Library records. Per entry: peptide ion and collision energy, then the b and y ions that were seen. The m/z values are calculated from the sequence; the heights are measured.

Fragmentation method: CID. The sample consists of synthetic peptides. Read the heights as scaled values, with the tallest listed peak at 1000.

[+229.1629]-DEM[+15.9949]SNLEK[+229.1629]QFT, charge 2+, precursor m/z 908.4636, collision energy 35
* 345.197/500 <b1>
* 474.240/500 <b2>
* 711.371/500 <b8 2+>
* 752.450/750 <y4>
* 775.400/1000 <b9 2+>
* 848.934/1000 <b10 2+>
* 881.493/250 <y5>
* 1064.477/500 <b7>
* 1195.652/250 <y8>

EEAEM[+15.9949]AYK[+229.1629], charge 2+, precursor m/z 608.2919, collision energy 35
* 259.092/60 <b2>
* 330.130/80 <b3>
* 376.276/1000 <y1>
* 379.209/110 <y4 2+>
* 443.731/160 <y5 2+>
* 459.172/120 <b4>
* 479.249/250 <y6 2+>
* 539.339/830 <y2>
* 543.771/220 <y7 2+>
* 677.245/150 <b6>
* 757.412/260 <y4>
* 840.308/140 <b7>
* 886.454/80 <y5>
* 957.491/40 <y6>
* 1086.534/30 <y7>

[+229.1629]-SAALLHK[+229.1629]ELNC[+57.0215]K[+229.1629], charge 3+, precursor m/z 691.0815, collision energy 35
* 317.202/87 <b1>
* 376.276/782 <y1>
* 388.239/87 <b2>
* 459.276/348 <b3>
* 536.306/217 <y2>
* 572.361/1000 <b4>
* 590.384/826 <b7 2+>
* 625.371/609 <y6 2+>
* 650.349/348 <y3>
* 654.906/782 <b8 2+>
* 685.445/217 <b5>
* 711.448/348 <b9 2+>
* 750.442/391 <y8 2+>
* 763.433/348 <y4>
* 768.469/348 <b10 2+>
* 806.984/391 <y9 2+>
* 822.503/304 <b6>
* 842.503/304 <y10 2+>
* 848.484/348 <b11 2+>
* 878.021/435 <y11 2+>
* 892.476/565 <y5>

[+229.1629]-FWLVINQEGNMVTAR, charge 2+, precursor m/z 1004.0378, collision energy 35
* 347.204/26 <y3>
* 377.239/385 <b1>
* 446.272/51 <y4>
* 560.264/26 <y10 2+>
* 563.318/564 <b2>
* 577.313/77 <y5>
* 616.806/26 <y11 2+>
* 676.402/846 <b3>
* 691.356/51 <y6>
* 722.882/26 <y13 2+>
* 748.377/436 <y7>
* 775.470/1000 <b4>
* 815.922/51 <y14 2+>
* 877.420/231 <y8>
* 888.555/564 <b5>
* 1119.521/769 <y10>
* 1130.656/179 <b7>
* 1232.605/872 <y11>
* 1259.699/179 <b8>
* 1316.720/51 <b9>
* 1331.674/667 <y12>
* 1430.763/77 <b10>
* 1444.758/333 <y13>
* 1561.803/77 <b11>
* 1630.837/359 <y14>
* 1660.872/77 <b12>
* 1832.957/77 <b14>

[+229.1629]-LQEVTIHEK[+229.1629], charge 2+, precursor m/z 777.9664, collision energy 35
* 343.254/50 <b1>
* 376.276/260 <y1>
* 471.313/30 <b2>
* 505.318/110 <y2>
* 542.814/10 <y7 2+>
* 590.332/20 <b8 2+>
* 600.355/80 <b3>
* 606.843/50 <y8 2+>
* 642.377/140 <y3>
* 699.424/220 <b4>
* 755.461/1000 <y4>
* 800.472/100 <b5>
* 856.509/90 <y5>
* 913.556/90 <b6>
* 955.577/80 <y6>
* 1050.615/70 <b7>
* 1084.620/40 <y7>
* 1179.657/90 <b8>
* 1212.679/40 <y8>

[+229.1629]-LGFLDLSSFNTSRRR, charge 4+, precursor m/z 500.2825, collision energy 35
* 175.119/10 <y1>
* 343.254/10 <b1>
* 370.864/50 <y9 3+>
* 395.226/30 <y6 2+>
* 400.276/20 <b2>
* 408.558/150 <y10 3+>
* 446.901/160 <y11 3+>
* 468.760/220 <y7 2+>
* 484.595/50 <y12 3+>
* 487.321/40 <y3>
* 512.276/420 <y8 2+>
* 547.344/360 <b3>
* 555.792/1000 <y9 2+>
* 612.334/250 <y10 2+>
* 660.428/160 <b4>
* 669.847/410 <y11 2+>
* 726.389/10 <y12 2+>
* 775.455/350 <b5>
* 888.539/20 <b6>

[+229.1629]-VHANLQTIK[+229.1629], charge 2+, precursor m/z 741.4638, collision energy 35
* 326.192/28 <b4 2+>
* 329.239/479 <b1>
* 376.276/1000 <y1>
* 382.734/42 <b5 2+>
* 416.279/56 <y5 2+>
* 446.764/99 <b6 2+>
* 466.298/549 <b2>
* 473.300/85 <y6 2+>
* 489.360/366 <y2>
* 497.288/42 <b7 2+>
* 508.819/42 <y7 2+>
* 537.335/324 <b3>
* 553.830/14 <b8 2+>
* 577.348/451 <y8 2+>
* 590.407/521 <y3>
* 651.378/479 <b4>
* 718.466/648 <y4>
* 764.462/296 <b5>
* 831.550/423 <y5>
* 892.520/225 <b6>
* 945.593/591 <y6>
* 993.568/169 <b7>
* 1016.630/620 <y7>
* 1106.652/296 <b8>
* 1153.689/873 <y8>

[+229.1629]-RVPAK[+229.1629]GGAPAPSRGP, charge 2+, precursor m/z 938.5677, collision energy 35
* 329.193/23 <y3>
* 341.188/34 <y7 2+>
* 386.271/126 <b1>
* 485.340/69 <b2>
* 513.278/92 <y5>
* 584.315/34 <y6>
* 598.387/57 <b8 2+>
* 646.914/46 <b9 2+>
* 647.875/11 <y12 2+>
* 653.430/69 <b4>
* 681.368/195 <y7>
* 682.432/207 <b10 2+>
* 696.401/115 <y13 2+>
* 730.959/57 <b11 2+>
* 745.936/46 <y14 2+>
* 752.405/103 <y8>
* 774.475/46 <b12 2+>
* 809.426/207 <y9>
* 852.525/1000 <b13 2+>
* 866.448/207 <y10>
* 881.036/379 <b14 2+>
* 1010.688/57 <b5>
* 1067.709/34 <b6>
* 1124.730/103 <b7>
* 1195.768/253 <b8>
* 1223.706/126 <y11>
* 1292.820/57 <b9>
* 1294.743/57 <y12>
* 1363.857/138 <b10>
* 1391.796/299 <y13>
* 1490.864/207 <y14>
* 1547.942/23 <b12>
* 1704.043/138 <b13>